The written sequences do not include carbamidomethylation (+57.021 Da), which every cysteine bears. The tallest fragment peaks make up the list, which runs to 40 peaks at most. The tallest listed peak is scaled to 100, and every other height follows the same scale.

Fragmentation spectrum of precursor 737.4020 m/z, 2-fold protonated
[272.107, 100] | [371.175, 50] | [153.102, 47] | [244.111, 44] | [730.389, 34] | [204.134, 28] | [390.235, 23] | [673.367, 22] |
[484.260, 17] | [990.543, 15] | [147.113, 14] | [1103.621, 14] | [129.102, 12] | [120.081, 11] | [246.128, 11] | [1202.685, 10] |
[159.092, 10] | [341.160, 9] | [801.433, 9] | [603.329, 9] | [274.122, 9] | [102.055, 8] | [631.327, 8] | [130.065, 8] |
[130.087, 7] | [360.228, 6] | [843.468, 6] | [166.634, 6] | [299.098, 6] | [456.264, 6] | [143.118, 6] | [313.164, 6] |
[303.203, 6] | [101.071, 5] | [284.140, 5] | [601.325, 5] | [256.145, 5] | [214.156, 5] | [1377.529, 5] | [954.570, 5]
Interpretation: [+43.0058]-PMVLFLGPWSVGK
Probability: 0.99
Mods: carbamylation on the N-terminus; Matched intensity: 79%; Source protein: Sarcalumenin (SRL, Q86TD4); Position in protein: 94-106; Taxon: Homo sapiens; Residues whose order the peaks leave open: P1-M2, P8-W9
Annotation: immonium F 120.081, y1-H2O 129.102, y1-NH3 130.087, y1 147.113, immonium W 159.092, y2 204.134, a2 244.111, internal PW-CO 256.145, b2 272.107, internal PW 284.140, y3 303.203, internal GPW 341.160, internal VLF 360.228, b3 371.175, y4 390.235, a4 456.264, b4 484.260, a5 603.329, b5 631.327, y6 673.367, y7 730.389, b7 801.433, y8 843.468, y9 990.543, y10 1103.621, y11 1202.685

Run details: The sample is from Homo sapiens. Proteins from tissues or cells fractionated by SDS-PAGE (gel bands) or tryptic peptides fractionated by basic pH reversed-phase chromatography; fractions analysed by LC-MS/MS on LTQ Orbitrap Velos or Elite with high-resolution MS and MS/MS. Recorded for this sample: clinical group: histologically normal; time: adult; material: heart; extract: SDS-PAGE gel protein fractionation; method: gel fractionation, LTQ Orbitrap Velos; fraction: 03. Digestion was done with trypsin. Precursor fragmentation: HCD.